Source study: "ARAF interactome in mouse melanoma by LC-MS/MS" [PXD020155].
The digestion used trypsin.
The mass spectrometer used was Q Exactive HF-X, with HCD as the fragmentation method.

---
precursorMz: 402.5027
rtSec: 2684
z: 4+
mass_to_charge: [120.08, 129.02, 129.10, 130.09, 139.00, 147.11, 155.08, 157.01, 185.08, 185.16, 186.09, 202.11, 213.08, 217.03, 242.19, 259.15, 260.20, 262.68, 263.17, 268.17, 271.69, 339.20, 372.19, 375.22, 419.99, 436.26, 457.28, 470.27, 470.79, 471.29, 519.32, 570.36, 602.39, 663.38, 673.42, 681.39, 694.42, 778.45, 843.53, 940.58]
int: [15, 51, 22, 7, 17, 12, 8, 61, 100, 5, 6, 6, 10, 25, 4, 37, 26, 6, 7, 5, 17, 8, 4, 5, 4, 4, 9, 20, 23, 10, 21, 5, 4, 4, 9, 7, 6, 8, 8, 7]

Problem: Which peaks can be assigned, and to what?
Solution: y1-18 = 129.10, y1-17 = 130.09, y1 = 147.11, b2 = 242.19, y2 = 260.20, int. PGL = 268.17, int. PGLA = 339.20, y3 = 375.22, int. PPGLA = 436.26, b4 = 457.28, y9^2 = 470.79, y10^2 = 519.32, b5 = 570.36, y5 = 602.39, y6 = 673.42, y8 = 843.53, y9 = 940.58

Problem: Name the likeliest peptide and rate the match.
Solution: LKQSLPPGLAVKDLK, 99%

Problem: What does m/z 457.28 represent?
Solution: The annotation at m/z 457.28 is b4, which stands for the first 4 residues (LKQS), charge 1+.

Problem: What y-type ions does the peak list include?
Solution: y1, y2, y3, y5, y6, y8, y9 and y10.